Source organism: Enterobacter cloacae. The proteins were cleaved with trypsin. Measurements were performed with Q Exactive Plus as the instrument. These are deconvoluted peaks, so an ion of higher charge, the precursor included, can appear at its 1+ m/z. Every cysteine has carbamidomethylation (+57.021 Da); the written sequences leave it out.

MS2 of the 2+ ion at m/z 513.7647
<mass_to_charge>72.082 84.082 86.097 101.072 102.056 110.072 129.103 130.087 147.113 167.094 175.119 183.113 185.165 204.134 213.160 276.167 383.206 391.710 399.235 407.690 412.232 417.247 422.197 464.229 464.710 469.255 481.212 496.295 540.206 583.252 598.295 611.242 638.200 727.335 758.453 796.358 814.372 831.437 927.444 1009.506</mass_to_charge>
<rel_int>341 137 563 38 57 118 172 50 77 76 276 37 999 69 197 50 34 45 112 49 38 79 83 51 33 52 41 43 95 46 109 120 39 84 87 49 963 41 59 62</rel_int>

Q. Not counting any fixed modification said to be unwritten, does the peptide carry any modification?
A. No, nothing to report.

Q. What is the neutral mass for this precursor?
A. 1025.515 Da [(m/z − 1.00728) × 2].

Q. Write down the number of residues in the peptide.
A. The peptide is 10 residues long.

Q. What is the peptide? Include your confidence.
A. VISEEGHAGK - 0.99

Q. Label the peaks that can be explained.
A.
* 72.082 = V immonium
* 84.082 = K-NH3 immonium
* 86.097 = L/I immonium
* 102.056 = E immonium
* 110.072 = H immonium
* 129.103 = y1-H2O
* 130.087 = y1-NH3
* 147.113 = y1
* 185.165 = a2
* 204.134 = y2
* 213.160 = b2
* 407.690 = y8²⁺
* 412.232 = y4
* 464.229 = y9²⁺
* 469.255 = y5
* 598.295 = y6
* 727.335 = y7
* 796.358 = y8-H2O
* 814.372 = y8
* 927.444 = y9

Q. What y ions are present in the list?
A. y1, y2, y4, y5, y6, y7, y8 and y9.

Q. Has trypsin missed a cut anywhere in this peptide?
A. No, none.